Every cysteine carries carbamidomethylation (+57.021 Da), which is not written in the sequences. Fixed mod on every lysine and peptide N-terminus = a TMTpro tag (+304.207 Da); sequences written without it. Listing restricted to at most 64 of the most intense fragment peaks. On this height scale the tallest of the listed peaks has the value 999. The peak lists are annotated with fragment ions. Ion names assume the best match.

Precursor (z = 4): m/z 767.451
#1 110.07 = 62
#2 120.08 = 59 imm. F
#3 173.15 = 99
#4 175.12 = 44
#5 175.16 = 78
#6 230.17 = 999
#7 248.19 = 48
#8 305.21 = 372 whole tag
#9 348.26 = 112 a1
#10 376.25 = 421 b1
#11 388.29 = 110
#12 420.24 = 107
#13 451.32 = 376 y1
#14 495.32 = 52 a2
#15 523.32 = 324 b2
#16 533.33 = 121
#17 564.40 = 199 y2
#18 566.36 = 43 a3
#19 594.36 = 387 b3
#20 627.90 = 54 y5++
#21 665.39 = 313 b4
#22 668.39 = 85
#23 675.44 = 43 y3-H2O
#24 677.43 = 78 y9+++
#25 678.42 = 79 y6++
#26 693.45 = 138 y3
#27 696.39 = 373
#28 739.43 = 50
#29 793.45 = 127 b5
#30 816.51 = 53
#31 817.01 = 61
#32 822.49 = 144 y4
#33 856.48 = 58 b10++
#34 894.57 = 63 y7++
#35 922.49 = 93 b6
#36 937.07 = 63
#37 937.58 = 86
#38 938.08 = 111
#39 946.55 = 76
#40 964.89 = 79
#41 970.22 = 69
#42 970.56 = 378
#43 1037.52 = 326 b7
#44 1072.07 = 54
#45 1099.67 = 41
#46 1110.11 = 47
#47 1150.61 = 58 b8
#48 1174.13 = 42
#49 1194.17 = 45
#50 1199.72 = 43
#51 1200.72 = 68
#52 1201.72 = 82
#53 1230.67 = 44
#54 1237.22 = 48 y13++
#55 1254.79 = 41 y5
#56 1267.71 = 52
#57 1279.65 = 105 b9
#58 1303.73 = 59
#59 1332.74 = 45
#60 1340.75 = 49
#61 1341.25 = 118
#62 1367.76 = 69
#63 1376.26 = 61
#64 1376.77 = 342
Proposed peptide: AFAAQEDLEKTKEELK, 99%
Modified residues: only the fixed ones
Molecular formula: C113[13C]28H232N24[15N]8O41
Calculated monoisotopic mass: 3065.7755 Da
Explained intensity: 48%
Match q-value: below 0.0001
Protein match: Radixin (RDX, P35241)
Position in protein: 449-464
Species: Homo sapiens

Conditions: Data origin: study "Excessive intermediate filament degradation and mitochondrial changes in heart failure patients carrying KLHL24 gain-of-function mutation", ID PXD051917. The sample originates from Homo sapiens. Proteolytic enzyme: trypsin. Instrument: Orbitrap Exploris 480, HCD.